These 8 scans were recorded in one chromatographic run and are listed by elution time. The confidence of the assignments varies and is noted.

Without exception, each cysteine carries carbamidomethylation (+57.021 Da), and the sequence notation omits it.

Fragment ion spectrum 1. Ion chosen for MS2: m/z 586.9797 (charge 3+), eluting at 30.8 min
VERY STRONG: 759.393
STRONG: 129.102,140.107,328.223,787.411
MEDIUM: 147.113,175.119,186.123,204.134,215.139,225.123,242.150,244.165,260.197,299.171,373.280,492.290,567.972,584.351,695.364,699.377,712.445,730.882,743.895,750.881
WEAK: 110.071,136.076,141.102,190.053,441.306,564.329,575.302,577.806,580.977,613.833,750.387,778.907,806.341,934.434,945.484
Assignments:
m/z 136.076: imm Y
m/z 175.119: y1
m/z 225.123: b2-NH3
m/z 242.150: b2
m/z 299.171: b3
m/z 492.290: y8^2
m/z 567.972: y14^3
m/z 580.977: precursor-H2O^3
m/z 584.351: y5
m/z 613.833: y10^2
m/z 695.364: y11^2
m/z 712.445: y6
m/z 730.882: y12^2
m/z 750.387: y13-H2O^2
m/z 750.881: y13-NH3^2
m/z 759.393: y13^2
Leading candidate: GK(+56.03)GAYQDRDKPAQIR (good)
Mods: propionylation on K2
Molecular formula: C75H123N25O24
Mass error: -0.0 ppm
Explained intensity: 50%
Backbone bonds with an ion: 9 of 14
Protein's organism: Homo sapiens

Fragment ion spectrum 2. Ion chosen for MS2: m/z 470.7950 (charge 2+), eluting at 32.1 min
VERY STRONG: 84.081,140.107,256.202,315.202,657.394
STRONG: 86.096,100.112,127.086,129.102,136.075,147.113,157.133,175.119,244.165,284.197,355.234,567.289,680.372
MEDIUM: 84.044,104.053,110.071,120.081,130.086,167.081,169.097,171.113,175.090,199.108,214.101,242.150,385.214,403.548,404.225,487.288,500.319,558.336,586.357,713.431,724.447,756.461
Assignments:
m/z 84.081: imm K-NH3
m/z 129.102: y1-H2O
m/z 130.086: y1-NH3
m/z 147.113: y1
m/z 157.133: a1
m/z 256.202: a2
m/z 284.197: b2
m/z 315.202: y3
m/z 355.234: b3
m/z 586.357: y5
m/z 657.394: y6
m/z 756.461: y7
Leading candidate: K(+56.03)VAK(+56.03)SPAK (good)
Mods: propionylation on K1 and propionylation on K4
Molecular formula: C43H77N11O12
Mass error: +0.1 ppm
Explained intensity: 50%
Backbone bonds with an ion: 5 of 7
Protein's organism: Homo sapiens

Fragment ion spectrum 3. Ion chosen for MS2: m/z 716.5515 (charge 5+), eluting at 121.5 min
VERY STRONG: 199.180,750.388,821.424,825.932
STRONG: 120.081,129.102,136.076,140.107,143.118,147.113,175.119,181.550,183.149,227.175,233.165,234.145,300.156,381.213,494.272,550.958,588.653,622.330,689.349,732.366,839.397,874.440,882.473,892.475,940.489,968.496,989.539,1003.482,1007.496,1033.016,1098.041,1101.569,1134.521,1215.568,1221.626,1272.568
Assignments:
m/z 120.081: imm F
m/z 129.102: y1-H2O
m/z 147.113: y1
m/z 199.180: a2
m/z 227.175: b2
m/z 234.145: y2
m/z 381.213: y3
m/z 550.958: y14^3
m/z 588.653: y15^3
m/z 825.932: y14^2
m/z 882.473: y15^2
m/z 968.496: y17^2
m/z 1033.016: y18^2
m/z 1272.568: b10
Leading candidate: LLEQWEKDDDIEEGDLPEHK(+56.03)RPSAPVDFSK (speculative)

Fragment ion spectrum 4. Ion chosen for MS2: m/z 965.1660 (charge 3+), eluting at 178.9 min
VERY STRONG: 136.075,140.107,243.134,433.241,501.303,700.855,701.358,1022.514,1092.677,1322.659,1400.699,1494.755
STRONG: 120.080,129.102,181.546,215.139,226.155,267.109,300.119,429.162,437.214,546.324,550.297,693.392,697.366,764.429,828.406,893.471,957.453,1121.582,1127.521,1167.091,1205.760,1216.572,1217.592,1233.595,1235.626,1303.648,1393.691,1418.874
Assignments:
m/z 120.080: imm F
m/z 136.075: imm Y
m/z 700.855: y12^2
m/z 701.358: y12^2 M+1
m/z 1303.648: y11
m/z 1400.699: y12
Leading candidate: LGSLVDEFKELVYPPDYNPEGKVTK(+56.03) (speculative); or LGSLVDEFKELVYPPDYNPEGK(+56.03)VTK (speculative)
Too few site-determining ions to place the modification firmly.

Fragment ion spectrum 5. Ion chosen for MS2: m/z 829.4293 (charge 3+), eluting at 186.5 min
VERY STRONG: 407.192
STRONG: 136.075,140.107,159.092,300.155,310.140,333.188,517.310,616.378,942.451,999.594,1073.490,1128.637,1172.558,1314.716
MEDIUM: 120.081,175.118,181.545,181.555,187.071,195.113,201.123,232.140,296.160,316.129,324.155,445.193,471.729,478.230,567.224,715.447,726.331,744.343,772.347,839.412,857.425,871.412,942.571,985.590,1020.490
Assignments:
m/z 136.075: imm Y
m/z 159.092: imm W
m/z 175.118: y1
m/z 187.071: internal EG
m/z 232.140: y2
m/z 300.155: internal EGL
m/z 316.129: internal WE
m/z 333.188: y3
m/z 471.729: b9^2
m/z 517.310: y4
m/z 616.378: y5
m/z 715.447: y6
m/z 744.343: b13^2
m/z 772.347: b7
m/z 871.412: b8
m/z 942.451: b9
m/z 942.571: y8
m/z 999.594: y9
m/z 1073.490: b10
m/z 1128.637: y10
m/z 1172.558: b11
m/z 1314.716: y11
Leading candidate: YMHSGPVVAMVWEGLNVVK(+56.03)TGR (good)
Mods: propionylation on K19
Molecular formula: C112H176N30O30S2
Mass error: +2.0 ppm
Explained intensity: 58%
Backbone bonds with an ion: 14 of 21

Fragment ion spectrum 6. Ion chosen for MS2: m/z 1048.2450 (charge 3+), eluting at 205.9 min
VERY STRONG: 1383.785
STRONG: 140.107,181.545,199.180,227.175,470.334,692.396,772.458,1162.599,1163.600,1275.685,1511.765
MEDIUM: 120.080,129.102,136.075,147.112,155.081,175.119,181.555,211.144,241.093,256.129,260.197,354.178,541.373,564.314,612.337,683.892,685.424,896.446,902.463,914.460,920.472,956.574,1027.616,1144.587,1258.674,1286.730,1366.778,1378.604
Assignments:
m/z 129.102: y1-H2O
m/z 136.075: imm Y
m/z 147.112: y1
m/z 155.081: internal PG
m/z 199.180: a2
m/z 211.144: internal LP
m/z 227.175: b2
m/z 256.129: internal PGT
m/z 260.197: y2
m/z 470.334: y4
m/z 541.373: y5
m/z 612.337: internal PGTTAK(+56.03)
m/z 685.424: y7
m/z 692.396: y14^2
m/z 772.458: y8
m/z 902.463: b8-H2O
m/z 920.472: b8
m/z 956.574: y9
m/z 1027.616: y10
m/z 1144.587: b10-H2O
m/z 1162.599: b10
m/z 1163.600: b10 M+1
m/z 1275.685: b11
m/z 1286.730: y13
m/z 1383.785: y14
Leading candidate: ILTSVDQYLELIGNSLPGTTAK(+56.03)SGSAPILK (tentative)

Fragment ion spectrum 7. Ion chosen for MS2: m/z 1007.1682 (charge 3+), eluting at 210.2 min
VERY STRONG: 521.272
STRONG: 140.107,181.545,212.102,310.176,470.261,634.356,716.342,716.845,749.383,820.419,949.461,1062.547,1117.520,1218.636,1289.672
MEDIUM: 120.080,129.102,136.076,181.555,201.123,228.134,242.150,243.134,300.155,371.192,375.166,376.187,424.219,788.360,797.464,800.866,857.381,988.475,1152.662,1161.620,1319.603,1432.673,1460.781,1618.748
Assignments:
m/z 129.102: a2
m/z 136.076: imm Y
m/z 201.123: internal SL
m/z 212.102: internal PN
m/z 228.134: internal NL
m/z 242.150: internal GLA
m/z 243.134: internal LE
m/z 300.155: internal LEG
m/z 310.176: y2
m/z 371.192: internal GEK(+56.03)
m/z 375.166: internal PNY
m/z 424.219: y3
m/z 470.261: b4
m/z 521.272: y4
m/z 634.356: y5
m/z 716.342: b13^2
m/z 716.845: b13^2 M+1
m/z 749.383: y6
m/z 788.360: b7
m/z 800.866: b15-NH3^2
m/z 820.419: y7
m/z 857.381: b8-H2O
m/z 949.461: y8
m/z 988.475: b9
m/z 1062.547: y9
m/z 1117.520: b10
m/z 1161.620: y10
m/z 1218.636: y11
m/z 1289.672: y12
Leading candidate: VGEK(+56.03)SACSLESNLEGLAGVLEADLPNYK (good)
Mods: propionylation on K4
Molecular formula: C130H211N33O47S
Mass error: -0.9 ppm
Explained intensity: 78%
Backbone bonds with an ion: 16 of 27
Protein's organism: Homo sapiens

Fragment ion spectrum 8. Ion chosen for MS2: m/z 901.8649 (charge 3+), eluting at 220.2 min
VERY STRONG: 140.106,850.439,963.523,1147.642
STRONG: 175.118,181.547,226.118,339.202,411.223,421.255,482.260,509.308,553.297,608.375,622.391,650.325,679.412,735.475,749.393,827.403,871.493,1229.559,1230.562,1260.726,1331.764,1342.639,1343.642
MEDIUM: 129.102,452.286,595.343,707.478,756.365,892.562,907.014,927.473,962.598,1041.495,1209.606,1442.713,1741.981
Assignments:
m/z 175.118: y1
m/z 226.118: internal PQ
m/z 339.202: internal LPQ
m/z 411.223: internal PEK(+56.03)
m/z 421.255: y3
m/z 452.286: internal LLPQ
m/z 482.260: y8^2
m/z 509.308: b5
m/z 595.343: internal PEK(+56.03)AI
m/z 608.375: internal PQLLGV
m/z 622.391: b6
m/z 650.325: y5
m/z 707.478: a7
m/z 735.475: b7
m/z 749.393: y6
m/z 850.439: y7
m/z 871.493: y14^2
m/z 907.014: y15^2
m/z 962.598: b10
m/z 963.523: y8
m/z 1147.642: y9
m/z 1260.726: y10
m/z 1331.764: y11
m/z 1741.981: y14
Leading candidate: GLLPQLLGVAPEK(+56.03)AIK(+56.03)LTVNDFVR (fair); or GLIPQLIGVAPEK(+56.03)AIK(+56.03)LTVNDFVR (speculative)
Mass alone cannot separate the I and L versions.

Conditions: The study's record names Escherichia coli and Homo sapiens. The sample: strain: A549; material: cells; treatment: no fixation; dose: 1 mM labeling reagent; time: 30 min labeling; medium: Ham's F-12K with 10% FBS. Proteins were proteolysed with trypsin. The fragmentation method was HCD, and the measurements were made on Orbitrap Eclipse.